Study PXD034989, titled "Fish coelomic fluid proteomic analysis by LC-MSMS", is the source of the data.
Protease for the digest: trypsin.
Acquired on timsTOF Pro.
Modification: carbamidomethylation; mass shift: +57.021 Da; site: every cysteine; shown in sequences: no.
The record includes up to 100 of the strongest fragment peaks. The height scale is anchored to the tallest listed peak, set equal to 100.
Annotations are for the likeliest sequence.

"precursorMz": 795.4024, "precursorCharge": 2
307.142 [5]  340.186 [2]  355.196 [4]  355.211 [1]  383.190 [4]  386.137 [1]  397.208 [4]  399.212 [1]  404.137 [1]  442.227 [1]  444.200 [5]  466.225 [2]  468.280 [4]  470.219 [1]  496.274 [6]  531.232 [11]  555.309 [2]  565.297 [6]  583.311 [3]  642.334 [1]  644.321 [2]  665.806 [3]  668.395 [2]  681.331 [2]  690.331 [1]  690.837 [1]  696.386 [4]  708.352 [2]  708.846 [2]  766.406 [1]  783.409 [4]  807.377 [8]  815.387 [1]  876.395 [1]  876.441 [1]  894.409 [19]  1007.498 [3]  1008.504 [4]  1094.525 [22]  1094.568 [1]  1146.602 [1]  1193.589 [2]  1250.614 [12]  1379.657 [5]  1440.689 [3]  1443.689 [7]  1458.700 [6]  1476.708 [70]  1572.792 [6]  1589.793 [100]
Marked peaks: 307.14 [y2]; 444.20 [y3]; 531.23 [y4]; 644.32 [y5]; 807.38 [y6]; 894.41 [y7]; 1007.50 [y8]; 1094.53 [y9]; 1193.59 [y10]; 1250.61 [y11]; 1379.66 [y12]; 690.33 [y12 2+]; 1476.71 [y13]; 340.19 [b3]; 397.21 [b4]; 496.27 [b5]; 583.31 [b6]; 696.39 [b7]; 1146.60 [b11]; 642.33 [b12 2+]; 1443.69 [b13]; 876.40 [y7-H2O]; 681.33 [y12-H2O 2+]; 1458.70 [y13-H2O]; 565.30 [b6-H2O]; 468.28 [a5]; 555.31 [a6]; 668.40 [a7]; 1589.79 [precursor]; 383.19 [internal-PEGV]; 690.84 [y12 2+ iso1]
Ranked matches:
1. LPEGVSISYISHCK	99%
Mods: only the fixed ones; Formula: C70H112N18O22S